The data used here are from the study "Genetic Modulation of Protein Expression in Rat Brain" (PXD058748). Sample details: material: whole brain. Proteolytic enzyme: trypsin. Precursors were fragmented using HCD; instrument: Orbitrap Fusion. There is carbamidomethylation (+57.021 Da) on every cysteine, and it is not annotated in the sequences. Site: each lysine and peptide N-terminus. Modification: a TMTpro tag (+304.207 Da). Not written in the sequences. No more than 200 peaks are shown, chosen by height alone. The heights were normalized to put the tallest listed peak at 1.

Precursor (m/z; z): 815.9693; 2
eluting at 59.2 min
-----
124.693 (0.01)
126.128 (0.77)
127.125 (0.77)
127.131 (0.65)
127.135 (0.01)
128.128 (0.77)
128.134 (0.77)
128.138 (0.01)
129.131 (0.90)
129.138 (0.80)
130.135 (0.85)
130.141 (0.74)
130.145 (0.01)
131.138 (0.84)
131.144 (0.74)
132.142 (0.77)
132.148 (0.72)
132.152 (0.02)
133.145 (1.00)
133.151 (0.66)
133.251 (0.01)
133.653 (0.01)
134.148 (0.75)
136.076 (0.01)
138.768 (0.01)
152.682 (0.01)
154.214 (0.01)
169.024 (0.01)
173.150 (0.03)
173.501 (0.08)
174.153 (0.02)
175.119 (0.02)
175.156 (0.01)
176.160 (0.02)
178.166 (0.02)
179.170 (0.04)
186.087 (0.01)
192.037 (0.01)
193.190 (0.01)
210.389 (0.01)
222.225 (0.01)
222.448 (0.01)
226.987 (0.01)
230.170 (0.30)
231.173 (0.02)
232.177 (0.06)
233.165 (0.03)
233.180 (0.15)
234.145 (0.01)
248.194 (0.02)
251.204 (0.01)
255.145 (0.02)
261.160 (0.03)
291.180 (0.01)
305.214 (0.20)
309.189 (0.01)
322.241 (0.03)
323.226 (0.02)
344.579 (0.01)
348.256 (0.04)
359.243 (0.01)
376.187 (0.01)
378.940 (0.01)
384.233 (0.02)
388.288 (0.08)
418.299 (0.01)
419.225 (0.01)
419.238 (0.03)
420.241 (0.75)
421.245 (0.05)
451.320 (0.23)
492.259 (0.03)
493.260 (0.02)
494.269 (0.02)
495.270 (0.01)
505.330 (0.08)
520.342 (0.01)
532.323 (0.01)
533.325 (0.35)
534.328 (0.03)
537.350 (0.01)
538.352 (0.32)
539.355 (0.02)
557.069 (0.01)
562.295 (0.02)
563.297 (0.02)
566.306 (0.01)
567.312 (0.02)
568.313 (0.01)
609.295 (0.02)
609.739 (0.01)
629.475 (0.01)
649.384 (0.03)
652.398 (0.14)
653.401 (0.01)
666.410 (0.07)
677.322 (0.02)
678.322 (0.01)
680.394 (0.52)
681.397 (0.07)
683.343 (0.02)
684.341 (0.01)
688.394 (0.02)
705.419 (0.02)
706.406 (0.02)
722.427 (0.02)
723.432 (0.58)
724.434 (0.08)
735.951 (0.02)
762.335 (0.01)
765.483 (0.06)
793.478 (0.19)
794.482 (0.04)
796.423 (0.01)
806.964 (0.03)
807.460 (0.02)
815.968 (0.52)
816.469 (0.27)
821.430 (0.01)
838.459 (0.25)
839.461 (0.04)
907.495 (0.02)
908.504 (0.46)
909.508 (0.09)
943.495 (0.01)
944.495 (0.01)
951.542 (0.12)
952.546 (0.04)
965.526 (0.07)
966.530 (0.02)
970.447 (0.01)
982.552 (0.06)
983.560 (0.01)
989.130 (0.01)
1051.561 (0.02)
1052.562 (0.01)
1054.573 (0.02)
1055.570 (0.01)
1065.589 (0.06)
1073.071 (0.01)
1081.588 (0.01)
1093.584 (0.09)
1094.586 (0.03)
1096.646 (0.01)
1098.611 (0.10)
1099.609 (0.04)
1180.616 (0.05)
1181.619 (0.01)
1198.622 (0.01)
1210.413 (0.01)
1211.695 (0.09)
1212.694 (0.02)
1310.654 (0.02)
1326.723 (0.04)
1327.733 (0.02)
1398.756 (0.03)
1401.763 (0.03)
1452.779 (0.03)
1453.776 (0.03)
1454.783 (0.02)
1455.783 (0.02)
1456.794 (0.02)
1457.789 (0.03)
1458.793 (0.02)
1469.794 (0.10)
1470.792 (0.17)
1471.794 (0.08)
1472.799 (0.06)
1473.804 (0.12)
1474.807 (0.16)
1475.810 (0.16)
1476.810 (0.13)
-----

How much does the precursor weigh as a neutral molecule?
1629.924 Da, where the mass equals 2 times (m/z − 1.00728).

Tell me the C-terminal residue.
K, that is, lysine.

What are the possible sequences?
{"DLFIDGQSK": "secure, 99%"}

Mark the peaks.
126.128 reporter
127.125 reporter
127.131 reporter
127.135 reporter
128.128 reporter
128.134 reporter
128.138 reporter
129.131 reporter
129.138 reporter
130.135 reporter
130.141 reporter
130.145 reporter
131.138 reporter
131.144 reporter
132.142 reporter
132.148 reporter
132.152 reporter
133.145 reporter
133.151 reporter
134.148 reporter
186.087 GQ internal
233.165 LF-CO internal
261.160 LF internal
305.214 tag ion
376.187 FID internal
420.241 b1
421.245 b1+i
451.320 y1
505.330 a2
520.342 y2-H2O
533.325 b2
534.328 b2+i
538.352 y2
539.355 y2+i
649.384 y3-NH3
652.398 a3
653.401 a3+i
666.410 y3
680.394 b3
681.397 b3+i
705.419 y4-H2O
706.406 y4-NH3
723.432 y4
724.434 y4+i
765.483 a4
793.478 b4
794.482 b4+i
806.964 prec-H2O^2
807.460 prec-H2O^2+i
815.968 prec^2
816.469 prec^2+i
821.430 y5-NH3
838.459 y5
839.461 y5+i
908.504 b5
909.508 b5+i
951.542 y6
952.546 y6+i
965.526 b6
966.530 b6+i
1065.589 a7
1081.588 y7-NH3
1093.584 b7
1094.586 b7+i
1098.611 y7
1099.609 y7+i
1180.616 b8
1181.619 b8+i
1211.695 y8
1212.694 y8+i